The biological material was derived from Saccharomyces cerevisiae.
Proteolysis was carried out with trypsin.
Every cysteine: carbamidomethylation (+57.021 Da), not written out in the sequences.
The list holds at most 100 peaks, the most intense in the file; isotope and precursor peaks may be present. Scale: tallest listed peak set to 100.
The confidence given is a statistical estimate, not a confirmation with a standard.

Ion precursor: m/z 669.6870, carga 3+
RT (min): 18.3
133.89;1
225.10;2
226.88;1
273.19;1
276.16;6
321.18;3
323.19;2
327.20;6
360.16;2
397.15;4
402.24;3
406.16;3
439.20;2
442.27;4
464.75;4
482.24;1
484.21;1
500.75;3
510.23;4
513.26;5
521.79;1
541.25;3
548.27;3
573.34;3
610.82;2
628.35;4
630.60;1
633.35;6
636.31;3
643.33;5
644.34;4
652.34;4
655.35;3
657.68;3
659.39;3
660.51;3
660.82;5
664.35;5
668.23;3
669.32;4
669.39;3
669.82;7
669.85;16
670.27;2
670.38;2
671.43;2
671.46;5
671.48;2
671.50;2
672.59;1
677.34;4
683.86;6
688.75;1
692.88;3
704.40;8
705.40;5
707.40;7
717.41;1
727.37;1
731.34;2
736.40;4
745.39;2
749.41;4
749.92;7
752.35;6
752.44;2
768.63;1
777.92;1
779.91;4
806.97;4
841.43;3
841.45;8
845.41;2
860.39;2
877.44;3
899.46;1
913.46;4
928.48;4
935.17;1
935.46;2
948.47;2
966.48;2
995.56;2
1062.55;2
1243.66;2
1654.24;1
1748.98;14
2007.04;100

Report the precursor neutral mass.
M = (m/z − 1.00728) × 3 = 2006.039 Da.

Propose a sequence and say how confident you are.
SGDHIIELTLSHAIAQSSK
Probability correct: 99%
Other candidates: nothing close

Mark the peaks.
precursor+ (2007.04) | y8+ (841.45) | y7+ (704.40) | y14++ isotope (749.92) | b7+ (752.35) | y13-H2O++ (683.86) | y6+ (633.35) | y7+ isotope (705.40) | b12-H2O++ (643.33) | y9++ (464.75) | y14++ (749.41) | b15++ (779.91) | y9+ (928.48) | b5+ (510.23) | y12++ (628.35) | b4+ (397.15) | b12++ (652.34) | y13++ (692.88) | y3+ (321.18) | b9-H2O+ (948.47) | b9+ (966.48) | a5+ (482.24)

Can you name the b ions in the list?
b4, b5, b7, b9, b12 and b15.

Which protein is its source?
Sporulation protein RMD8 (RMD8, P43620), residues 497 to 515.